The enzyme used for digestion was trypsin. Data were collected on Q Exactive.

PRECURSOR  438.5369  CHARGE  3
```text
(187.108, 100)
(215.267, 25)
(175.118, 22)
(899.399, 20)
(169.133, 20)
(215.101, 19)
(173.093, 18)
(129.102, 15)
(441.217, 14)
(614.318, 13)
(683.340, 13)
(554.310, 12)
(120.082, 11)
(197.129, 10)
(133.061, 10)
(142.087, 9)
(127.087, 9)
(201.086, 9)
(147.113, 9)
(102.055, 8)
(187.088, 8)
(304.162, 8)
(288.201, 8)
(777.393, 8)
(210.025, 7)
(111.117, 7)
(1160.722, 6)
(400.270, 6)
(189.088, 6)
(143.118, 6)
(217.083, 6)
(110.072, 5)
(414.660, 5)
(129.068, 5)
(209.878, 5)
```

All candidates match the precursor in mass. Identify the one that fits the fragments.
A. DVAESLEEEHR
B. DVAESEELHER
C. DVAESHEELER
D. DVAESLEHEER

B
Matched ions (b and y): 3 for A, 6 for B, 3 for C and 3 for D.

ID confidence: 99%
Peak identities: a2 187.108 | y1 175.118 | y7 899.399 | b2 215.101 | y3 441.217 | y5 683.340 | y4 554.310 | AE internal 201.086 | immonium E 102.055 | y2 304.162 | ES-28 internal 189.088 | ES internal 217.083 | immonium H 110.072